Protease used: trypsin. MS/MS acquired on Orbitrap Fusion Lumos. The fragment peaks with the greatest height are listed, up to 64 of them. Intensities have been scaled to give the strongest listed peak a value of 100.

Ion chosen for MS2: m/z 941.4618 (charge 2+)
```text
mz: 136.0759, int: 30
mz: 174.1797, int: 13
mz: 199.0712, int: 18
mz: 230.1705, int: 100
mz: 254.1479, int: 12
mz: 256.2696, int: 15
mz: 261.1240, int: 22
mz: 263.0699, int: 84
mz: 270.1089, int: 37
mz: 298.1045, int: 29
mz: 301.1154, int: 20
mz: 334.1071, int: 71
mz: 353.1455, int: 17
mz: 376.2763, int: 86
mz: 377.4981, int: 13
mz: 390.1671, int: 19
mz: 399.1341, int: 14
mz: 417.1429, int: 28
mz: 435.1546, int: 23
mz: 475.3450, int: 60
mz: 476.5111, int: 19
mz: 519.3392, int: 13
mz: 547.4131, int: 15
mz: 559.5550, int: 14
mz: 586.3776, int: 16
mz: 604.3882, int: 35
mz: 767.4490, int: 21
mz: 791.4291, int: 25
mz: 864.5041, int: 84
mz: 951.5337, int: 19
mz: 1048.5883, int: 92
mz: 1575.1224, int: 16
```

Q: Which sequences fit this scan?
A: M(+15.99)DATANDVPSPYEVK(+229.16)
Chance of being right: 0.99

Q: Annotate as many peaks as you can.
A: y1 376.2763 | y2 475.3450 | y3 604.3882 | y4 767.4490 | y5 864.5041 | y6 951.5337 | y7 1048.5883 | b2 263.0699 | b3 334.1071 | b4 435.1546 | y3-H2O 586.3776 | b2-CH4SO 199.0712 | b3-CH4SO 270.1089 | b4-H2O 417.1429 | internal-PY 261.1240 | internal-AND 301.1154 | internal-PYE 390.1671 | Imm-Y 136.0759 | tag ion 230.1705